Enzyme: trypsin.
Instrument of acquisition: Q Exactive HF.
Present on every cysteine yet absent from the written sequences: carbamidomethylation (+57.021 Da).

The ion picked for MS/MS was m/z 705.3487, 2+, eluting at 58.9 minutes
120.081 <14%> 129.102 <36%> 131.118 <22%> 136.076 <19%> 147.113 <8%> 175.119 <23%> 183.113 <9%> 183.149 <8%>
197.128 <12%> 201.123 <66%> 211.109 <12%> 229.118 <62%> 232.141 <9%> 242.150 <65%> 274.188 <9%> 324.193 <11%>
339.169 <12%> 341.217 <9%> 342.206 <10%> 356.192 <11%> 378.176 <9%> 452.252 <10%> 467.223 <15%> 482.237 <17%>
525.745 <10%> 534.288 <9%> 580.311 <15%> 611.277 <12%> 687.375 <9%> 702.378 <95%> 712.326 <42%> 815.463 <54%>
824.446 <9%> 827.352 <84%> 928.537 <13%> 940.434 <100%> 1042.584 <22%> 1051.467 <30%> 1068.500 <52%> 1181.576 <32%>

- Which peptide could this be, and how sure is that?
  1. EVLQLDTESYGR (0.99)

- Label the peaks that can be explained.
  136.076: Imm-Y; 175.119: y1; 201.123: a2; 211.109: b2-H2O; 229.118: b2; 232.141: y2; 242.150: int(LQ); 324.193: b3-H2O; 341.217: int(VLQ); 342.206: b3; 378.176: y3-NH3; 452.252: b4-H2O; 482.237: y4; 525.745: y9-H2O++; 611.277: y5; 712.326: y6; 827.352: y7; 940.434: y8; 1051.467: y9-NH3; 1068.500: y9; 1181.576: y10

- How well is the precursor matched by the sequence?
  Using the theoretical m/z of 705.3490, one obtains an error of -0.4 ppm.